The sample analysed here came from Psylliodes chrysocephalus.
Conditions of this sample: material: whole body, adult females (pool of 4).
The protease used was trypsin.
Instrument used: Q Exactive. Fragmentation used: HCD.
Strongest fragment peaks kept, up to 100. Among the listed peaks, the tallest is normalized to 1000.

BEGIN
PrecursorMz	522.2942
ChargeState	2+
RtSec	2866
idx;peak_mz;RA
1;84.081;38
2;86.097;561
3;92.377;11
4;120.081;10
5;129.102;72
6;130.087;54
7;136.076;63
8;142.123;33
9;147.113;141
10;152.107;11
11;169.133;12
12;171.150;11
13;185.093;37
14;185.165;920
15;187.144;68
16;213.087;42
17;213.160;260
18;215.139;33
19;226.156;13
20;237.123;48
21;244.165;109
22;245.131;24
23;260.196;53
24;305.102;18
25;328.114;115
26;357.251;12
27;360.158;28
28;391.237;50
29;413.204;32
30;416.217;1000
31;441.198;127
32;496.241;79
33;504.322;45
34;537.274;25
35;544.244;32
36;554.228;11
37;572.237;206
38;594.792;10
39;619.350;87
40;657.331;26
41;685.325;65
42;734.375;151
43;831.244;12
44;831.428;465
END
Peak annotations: y1 at 147.113 | y2 at 260.196 | y3 at 391.237 | y4 at 504.322 | y5 at 619.350 | y6 at 734.375 | y7 at 831.428 | y7++ at 416.217 | b2 at 213.160 | y1-H2O at 129.102 | y1-NH3 at 130.087 | a2 at 185.165 | internal PD-CO at 185.093 | internal PD at 213.087 | internal LM at 245.131 | internal PDD at 328.114 | internal DLM at 360.158 | internal PDDL at 441.198 | internal PDDLM at 572.237 | internal PDDLMI at 685.325 | immonium K-NH3 at 84.081 | immonium L/I at 86.097
First choice: LVPDDLMIK
Estimated confidence: 0.99
Other possibilities: none in contention
Modifications: none
Formula: C47H82N10O14S
Mass error: +0.6 ppm
Cleavages seen: 7 of 8
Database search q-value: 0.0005
Protein: GTP:AMP phosphotransferase, mitochondrial (Adk3, A0A9P0CI29)
Protein positions: 62-70
Order not fixed by the main ion series: L1-V2